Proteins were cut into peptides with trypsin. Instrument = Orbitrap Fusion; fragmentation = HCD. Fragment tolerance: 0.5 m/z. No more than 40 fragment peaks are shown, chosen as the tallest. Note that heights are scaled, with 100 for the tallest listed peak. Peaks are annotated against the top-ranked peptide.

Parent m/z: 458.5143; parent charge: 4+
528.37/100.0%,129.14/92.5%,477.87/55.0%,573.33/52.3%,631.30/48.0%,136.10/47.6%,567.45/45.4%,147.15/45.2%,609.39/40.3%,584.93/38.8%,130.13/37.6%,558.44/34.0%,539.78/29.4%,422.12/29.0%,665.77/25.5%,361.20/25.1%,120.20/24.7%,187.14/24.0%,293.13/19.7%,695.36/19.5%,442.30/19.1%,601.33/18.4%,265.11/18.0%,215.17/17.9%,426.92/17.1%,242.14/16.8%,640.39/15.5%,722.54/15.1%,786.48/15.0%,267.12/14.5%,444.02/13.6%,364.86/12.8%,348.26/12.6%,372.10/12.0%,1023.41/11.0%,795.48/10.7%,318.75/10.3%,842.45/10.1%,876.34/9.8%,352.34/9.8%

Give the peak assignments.
120.20: F immonium; 129.14: y1-18; 147.15: y1; 187.14: a2; 215.17: b2; 348.26: y6^2+; 422.12: y7^2+ or b7-18^2+; 539.78: y13^3+; 558.44: y5; 573.33: y14^3+; 665.77: b11^2+; 695.36: y6; 722.54: b12^2+; 842.45: y7

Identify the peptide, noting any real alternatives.
LTNRQTFQFHGILKK
Chance of being right: 0.99

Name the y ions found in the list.
y1, y5, y6, y7, y13 and y14.

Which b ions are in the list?
b2, b11 and b12.